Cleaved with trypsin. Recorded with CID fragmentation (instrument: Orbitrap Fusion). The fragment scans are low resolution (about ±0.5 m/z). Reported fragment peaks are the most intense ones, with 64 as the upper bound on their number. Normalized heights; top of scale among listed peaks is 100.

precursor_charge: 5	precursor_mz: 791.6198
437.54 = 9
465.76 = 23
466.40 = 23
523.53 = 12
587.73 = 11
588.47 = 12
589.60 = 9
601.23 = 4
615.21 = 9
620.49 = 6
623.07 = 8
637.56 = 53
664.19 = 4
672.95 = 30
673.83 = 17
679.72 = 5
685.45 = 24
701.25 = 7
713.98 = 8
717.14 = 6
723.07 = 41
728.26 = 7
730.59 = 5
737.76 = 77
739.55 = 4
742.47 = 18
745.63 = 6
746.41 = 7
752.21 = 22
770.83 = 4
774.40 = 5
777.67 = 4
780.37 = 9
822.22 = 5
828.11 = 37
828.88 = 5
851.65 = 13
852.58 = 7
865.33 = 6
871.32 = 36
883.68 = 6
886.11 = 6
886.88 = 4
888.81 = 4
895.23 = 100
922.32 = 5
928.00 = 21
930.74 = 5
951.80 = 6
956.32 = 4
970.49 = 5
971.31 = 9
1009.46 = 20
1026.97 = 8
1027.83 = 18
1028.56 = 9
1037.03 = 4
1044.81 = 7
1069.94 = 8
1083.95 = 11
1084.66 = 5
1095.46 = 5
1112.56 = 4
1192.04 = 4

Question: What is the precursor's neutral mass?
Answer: In daltons, 3953.063, from (m/z − 1.00728) × 5.

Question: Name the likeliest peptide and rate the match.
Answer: NLHLDDK(tmt)YPGVANVTGEISEVEAVEDGPRPFK(tmt)
Confidence: 99%

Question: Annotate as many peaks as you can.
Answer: y14²⁺ = 895.23; y11²⁺ = 737.76; y9²⁺ = 637.56; b18³⁺ = 723.07; b21³⁺ = 828.11; y10²⁺ = 672.95; y6²⁺ = 465.76; y13²⁺ = 851.65; y2 or y7²⁺ = 523.53; b18²⁺ = 1083.95; y8²⁺ = 587.73; y7-NH3 = 1028.56; b8²⁺ = 615.21; y5²⁺ = 437.54; b17²⁺ = 1026.97; y17²⁺ = 1044.81; y3 = 620.49; y6 = 930.74

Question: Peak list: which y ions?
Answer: y3, y5, y6, y8, y9, y10, y11, y13, y14 and y17.